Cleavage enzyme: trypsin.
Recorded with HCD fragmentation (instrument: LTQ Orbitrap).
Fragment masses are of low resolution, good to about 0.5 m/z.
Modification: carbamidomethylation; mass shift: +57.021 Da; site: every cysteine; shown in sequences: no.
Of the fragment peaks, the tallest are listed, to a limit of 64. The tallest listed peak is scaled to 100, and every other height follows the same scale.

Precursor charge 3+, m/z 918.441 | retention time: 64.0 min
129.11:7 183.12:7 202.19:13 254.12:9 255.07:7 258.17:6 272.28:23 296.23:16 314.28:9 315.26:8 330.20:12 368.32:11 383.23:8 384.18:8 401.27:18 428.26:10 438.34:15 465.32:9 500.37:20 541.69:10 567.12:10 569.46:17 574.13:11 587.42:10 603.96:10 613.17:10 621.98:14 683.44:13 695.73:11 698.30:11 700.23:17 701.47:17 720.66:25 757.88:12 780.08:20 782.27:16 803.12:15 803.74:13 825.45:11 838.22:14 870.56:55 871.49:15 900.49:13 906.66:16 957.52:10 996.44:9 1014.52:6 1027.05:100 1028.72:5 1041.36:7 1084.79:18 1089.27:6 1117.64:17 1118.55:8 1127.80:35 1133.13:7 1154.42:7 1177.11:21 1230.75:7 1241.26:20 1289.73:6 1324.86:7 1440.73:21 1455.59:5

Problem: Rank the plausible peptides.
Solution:
* NSAGAVSNPSEPSDPIICKDDVVEPR (firm)

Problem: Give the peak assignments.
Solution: 202.19 is b2+; 272.28 is y2+; 330.20 is b4+; 384.18 is b5-NH3+ or y3-NH3+; 401.27 is y3+ or b5+; 500.37 is y4+ or b6+; 587.42 is b7+; 683.44 is b8-H2O+; 870.56 is y15++; 957.52 is y8+; 996.44 is b11-H2O+; 1014.52 is b11+; 1027.05 is y18++; 1117.64 is y9+; 1118.55 is y9+ isotope; 1127.80 is y20++ or b22++; 1177.11 is b23++ or y21++; 1230.75 is y10+; 1241.26 is y23++; 1440.73 is y12+

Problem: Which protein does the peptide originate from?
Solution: Titin isoform X1 (ttn.1, A0AC58GHJ4), residues 15758 to 15783.

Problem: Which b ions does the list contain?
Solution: b2, b4, b7 and b11.